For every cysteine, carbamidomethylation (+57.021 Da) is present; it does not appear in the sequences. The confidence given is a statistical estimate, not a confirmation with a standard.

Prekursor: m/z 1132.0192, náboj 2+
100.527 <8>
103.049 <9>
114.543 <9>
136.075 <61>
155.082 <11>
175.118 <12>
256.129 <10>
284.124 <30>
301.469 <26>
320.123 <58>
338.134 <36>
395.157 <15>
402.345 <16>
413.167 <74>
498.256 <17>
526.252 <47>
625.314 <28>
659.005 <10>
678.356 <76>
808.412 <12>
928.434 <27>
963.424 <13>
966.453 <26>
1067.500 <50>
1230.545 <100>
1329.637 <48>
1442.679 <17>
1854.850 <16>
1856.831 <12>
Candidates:
* SSYAPGEEIVYTCQPGYVSR | 90%
Modifications: only the fixed ones
Chemical formula: C99H147N25O34S
Calculated monoisotopic mass: 2262.0263 Da
Precursor mass error: -1.1 ppm
Precursor neutral mass: 2262.024 Da
Assigned peaks: y1 175.118 | y6 678.356 | y8 966.453 | y9 1067.500 | y10 1230.545 | y11 1329.637 | y16 1854.850 | b3 338.134 | b3-H2O 320.123 | internal PG 155.082 | internal PGE 284.124 | internal PGEE 413.167 | internal PGEEI 526.252 | internal PGEEIV 625.314 | Y immonium 136.075

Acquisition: The biological source of the sample is Sus scrofa domesticus. Proteins were digested with trypsin. Mass spectrometer Q Exactive HF, fragmentation HCD.